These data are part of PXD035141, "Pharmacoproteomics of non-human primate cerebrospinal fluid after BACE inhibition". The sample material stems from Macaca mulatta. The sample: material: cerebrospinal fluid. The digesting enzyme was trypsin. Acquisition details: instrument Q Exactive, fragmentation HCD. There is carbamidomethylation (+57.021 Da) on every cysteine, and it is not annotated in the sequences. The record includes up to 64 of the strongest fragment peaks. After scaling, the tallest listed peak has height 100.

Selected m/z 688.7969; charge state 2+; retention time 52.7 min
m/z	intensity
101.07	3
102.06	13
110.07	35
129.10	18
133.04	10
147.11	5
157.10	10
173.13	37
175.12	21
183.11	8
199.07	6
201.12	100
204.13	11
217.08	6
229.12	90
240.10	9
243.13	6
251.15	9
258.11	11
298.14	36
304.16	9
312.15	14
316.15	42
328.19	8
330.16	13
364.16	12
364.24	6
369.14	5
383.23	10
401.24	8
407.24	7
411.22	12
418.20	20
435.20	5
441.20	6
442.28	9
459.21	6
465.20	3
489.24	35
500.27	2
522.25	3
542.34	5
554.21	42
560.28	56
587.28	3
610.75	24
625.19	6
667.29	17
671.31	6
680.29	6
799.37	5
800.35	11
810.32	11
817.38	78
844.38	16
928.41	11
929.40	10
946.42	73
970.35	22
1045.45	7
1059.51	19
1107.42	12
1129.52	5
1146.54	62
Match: (carb)-ILHCSCQACGK (0.80); alternatively none of these (0.20)
Measured neutral mass: 1375.579 Da
Matched peaks:
101.07	3	imm(Q)
102.06	13	?
110.07	35	imm(H)
129.10	18	a1
133.04	10	imm(C(cam))
147.11	5	y1
157.10	10	b1
173.13	37	?
175.12	21	?
183.11	8	?
199.07	6	?
201.12	100	?
204.13	11	y2
217.08	6	?
229.12	90	?
240.10	9	?
243.13	6	?
251.15	9	?
258.11	11	?
298.14	36	?
304.16	9	?
312.15	14	?
316.15	42	?
328.19	8	?
330.16	13	?
364.16	12	y3
364.24	6	?
369.14	5	?
383.23	10	?
401.24	8	?
407.24	7	b3
411.22	12	?
418.20	20	?
435.20	5	y4
441.20	6	?
442.28	9	?
459.21	6	?
465.20	3	?
489.24	35	?
500.27	2	?
522.25	3	?
542.34	5	?
554.21	42	y9++
560.28	56	?
587.28	3	?
610.75	24	y10++
625.19	6	?
667.29	17	?
671.31	6	?
680.29	6	prec-NH3++
799.37	5	?
800.35	11	?
810.32	11	y7
817.38	78	?
844.38	16	?
928.41	11	?
929.40	10	?
946.42	73	?
970.35	22	y8
1045.45	7	?
1059.51	19	?
1107.42	12	y9
1129.52	5	?
1146.54	62	?